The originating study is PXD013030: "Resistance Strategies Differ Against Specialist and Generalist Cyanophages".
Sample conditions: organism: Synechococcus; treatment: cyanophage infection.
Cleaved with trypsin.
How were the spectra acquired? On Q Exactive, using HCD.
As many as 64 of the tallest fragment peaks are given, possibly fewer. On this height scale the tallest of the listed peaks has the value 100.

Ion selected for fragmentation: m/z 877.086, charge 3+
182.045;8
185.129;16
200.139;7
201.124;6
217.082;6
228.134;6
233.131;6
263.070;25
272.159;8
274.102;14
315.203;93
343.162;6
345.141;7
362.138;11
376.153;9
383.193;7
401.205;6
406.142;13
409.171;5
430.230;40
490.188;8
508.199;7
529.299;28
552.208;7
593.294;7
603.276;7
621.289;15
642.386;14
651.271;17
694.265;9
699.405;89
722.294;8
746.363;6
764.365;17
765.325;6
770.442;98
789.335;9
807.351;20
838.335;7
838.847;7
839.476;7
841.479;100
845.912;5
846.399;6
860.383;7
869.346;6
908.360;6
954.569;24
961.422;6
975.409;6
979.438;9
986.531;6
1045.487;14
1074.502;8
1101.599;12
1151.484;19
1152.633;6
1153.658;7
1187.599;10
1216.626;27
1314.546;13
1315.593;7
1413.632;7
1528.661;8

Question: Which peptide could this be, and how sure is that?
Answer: AISEGYN[+0.9840]AATGDYVDM[+15.9949]LAAGIVDPAK (confidence 0.95)

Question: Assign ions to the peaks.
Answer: 185.13 (b2); 200.14 (y2-H2O); 201.12 (y2-NH3); 217.08 (internal SE); 263.07 (internal DM[+15.9949]); 272.16 (b3); 274.10 (internal SEG); 315.20 (y3); 345.14 (internal ATGD); 362.14 (internal VDM[+15.9949]); 376.15 (internal DM[+15.9949]L); 383.19 (b4-H2O); 401.21 (b4); 430.23 (y4); 529.30 (y5); 593.29 (a6); 603.28 (b6-H2O); 621.29 (b6); 642.39 (y6); 699.41 (y7); 770.44 (y8); 789.34 (b8-H2O); 807.35 (b8); 841.48 (y9); 860.38 (b9-H2O); 954.57 (y10); 961.42 (b10-H2O); 979.44 (b10); 1101.60 (y11); 1151.48 (b12); 1152.63 (y12-CH4SO); 1216.63 (y12); 1314.55 (b13); 1413.63 (b14)

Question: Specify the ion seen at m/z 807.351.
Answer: Ion: b8. m/z: 807.351. Corresponds to the first 8 residues (AISEGYNA), charge 1+.

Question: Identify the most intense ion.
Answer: The signal at m/z 841.479 is annotated y9: the last 9 residues (AAGIVDPAK), charge 1+.

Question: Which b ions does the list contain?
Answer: b2, b3, b4, b6, b8, b10, b12, b13 and b14.